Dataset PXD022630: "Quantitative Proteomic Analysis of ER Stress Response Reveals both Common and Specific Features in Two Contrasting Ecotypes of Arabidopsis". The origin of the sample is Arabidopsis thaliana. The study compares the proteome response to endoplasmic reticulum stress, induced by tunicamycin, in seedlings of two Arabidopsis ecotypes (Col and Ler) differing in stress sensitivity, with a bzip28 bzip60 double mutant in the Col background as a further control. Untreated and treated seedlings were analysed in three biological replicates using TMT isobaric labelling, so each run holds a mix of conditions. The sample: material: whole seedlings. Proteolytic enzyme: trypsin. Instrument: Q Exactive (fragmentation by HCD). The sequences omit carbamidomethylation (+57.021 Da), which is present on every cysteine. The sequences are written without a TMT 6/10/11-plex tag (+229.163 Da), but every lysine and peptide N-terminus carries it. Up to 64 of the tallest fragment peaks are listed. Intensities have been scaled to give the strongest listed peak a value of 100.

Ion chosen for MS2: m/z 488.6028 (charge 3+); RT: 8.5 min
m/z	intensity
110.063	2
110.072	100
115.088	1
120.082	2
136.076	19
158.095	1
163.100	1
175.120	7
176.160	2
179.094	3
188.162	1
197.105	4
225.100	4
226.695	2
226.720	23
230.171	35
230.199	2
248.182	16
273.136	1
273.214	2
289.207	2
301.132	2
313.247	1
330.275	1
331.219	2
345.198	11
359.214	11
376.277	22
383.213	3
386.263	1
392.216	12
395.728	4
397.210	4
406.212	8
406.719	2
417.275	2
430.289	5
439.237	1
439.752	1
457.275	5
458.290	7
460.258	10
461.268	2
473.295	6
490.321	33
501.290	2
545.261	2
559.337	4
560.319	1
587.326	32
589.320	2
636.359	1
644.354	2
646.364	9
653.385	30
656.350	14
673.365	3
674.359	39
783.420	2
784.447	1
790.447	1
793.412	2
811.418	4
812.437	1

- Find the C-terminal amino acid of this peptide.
  Lysine, i.e. K.

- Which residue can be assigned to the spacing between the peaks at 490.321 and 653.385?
  The difference is 163.064, which corresponds to tyrosine (Y), residue mass 163.063.

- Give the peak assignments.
  y1 376.277; y2 490.321; y3 653.385; y4 790.447; y4++ 395.728; y5++ 439.237; b1 345.198; b2 458.290; b3 587.326; b4 674.359; b5 811.418; b5++ 406.212; y2-NH3 473.295; y3-NH3 636.359; b4-H2O 656.350; b5-H2O 793.412; b5-H2O++ 397.210; a2 430.289; a3 559.337; a4 646.364; a5 783.420; int SH-CO 197.105; int SH 225.100; int HY-CO 273.136; int HY 301.132; immonium H 110.072; immonium Y 136.076; cleaved tag 230.171; b5++ isotope 406.719

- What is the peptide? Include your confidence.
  {"DIESHYNK": "90%"}

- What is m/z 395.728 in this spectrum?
  For m/z 395.728, the assignment is y4++: the last 4 residues (HYNK), charge 2+.

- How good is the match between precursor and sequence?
  The calculated value is m/z 488.6013, and the resulting error is +3.0 ppm.